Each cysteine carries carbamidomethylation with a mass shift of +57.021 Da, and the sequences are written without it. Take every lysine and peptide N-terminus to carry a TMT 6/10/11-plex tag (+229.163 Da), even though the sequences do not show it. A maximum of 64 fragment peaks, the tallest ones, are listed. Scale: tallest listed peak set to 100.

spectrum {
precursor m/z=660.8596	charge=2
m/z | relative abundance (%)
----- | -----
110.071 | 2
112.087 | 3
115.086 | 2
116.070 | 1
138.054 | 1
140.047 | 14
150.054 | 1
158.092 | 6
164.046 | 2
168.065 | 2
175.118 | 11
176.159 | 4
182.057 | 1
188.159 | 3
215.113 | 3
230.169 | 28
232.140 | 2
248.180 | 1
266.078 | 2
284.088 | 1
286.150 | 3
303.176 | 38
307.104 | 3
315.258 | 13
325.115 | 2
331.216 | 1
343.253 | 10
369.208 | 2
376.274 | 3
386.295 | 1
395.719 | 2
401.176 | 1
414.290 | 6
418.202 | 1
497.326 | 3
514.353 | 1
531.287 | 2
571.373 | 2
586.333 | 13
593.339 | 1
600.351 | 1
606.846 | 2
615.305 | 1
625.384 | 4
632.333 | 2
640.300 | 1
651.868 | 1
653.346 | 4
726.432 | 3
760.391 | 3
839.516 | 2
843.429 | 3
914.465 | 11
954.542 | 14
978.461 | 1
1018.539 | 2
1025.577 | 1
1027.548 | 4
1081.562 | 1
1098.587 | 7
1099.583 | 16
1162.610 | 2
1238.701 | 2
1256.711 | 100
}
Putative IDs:
1) IAM[Oxidation]QTLDAGR - firm
Mods: oxidation on M3
Calculated mass: 1319.7070 Da
Precursor error: -1.8 ppm
Explained intensity: 46%
Protein: Short-chain specific acyl-CoA dehydrogenase, mitochondrial (NEMVEDRAFT_v1g179716, A7RMA8)
Position in protein: 270-279
Fragment assignments: 175.118 y1 +R, 232.140 y2 +G, 303.176 y3 +A, 418.202 y4 +D, 531.287 y5 +L, 632.333 y6 +T, 760.391 y7 +Q, 978.461 y9 +AM[Oxidation], 343.253 b1 +I, 414.290 b2 +A, 1018.539 b7, 158.092 y1-NH3, 215.113 y2-NH3, 286.150 y3-NH3, 401.176 y4-NH3, 615.305 y6-NH3, 843.429 y8-CH4SO, 914.465 y9-CH4SO, 497.326 b3-CH4SO, 625.384 b4-CH4SO, 726.432 b5-CH4SO, 839.516 b6-CH4SO, 954.542 b7-CH4SO, 1025.577 b8-CH4SO, 315.258 a1, 386.295 a2, 112.087 immonium R-NH3, 230.169 whole tag

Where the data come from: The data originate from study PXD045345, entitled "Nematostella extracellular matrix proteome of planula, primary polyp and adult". The sample was prepared from Nematostella vectensis. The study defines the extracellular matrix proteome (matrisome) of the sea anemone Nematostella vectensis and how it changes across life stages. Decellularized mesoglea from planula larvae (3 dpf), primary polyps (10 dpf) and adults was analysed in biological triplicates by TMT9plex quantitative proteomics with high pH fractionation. Experimental condition: material: decellularized mesoglea (extracellular matrix). Digestion was done with trypsin. Instrument for these spectra: Q Exactive.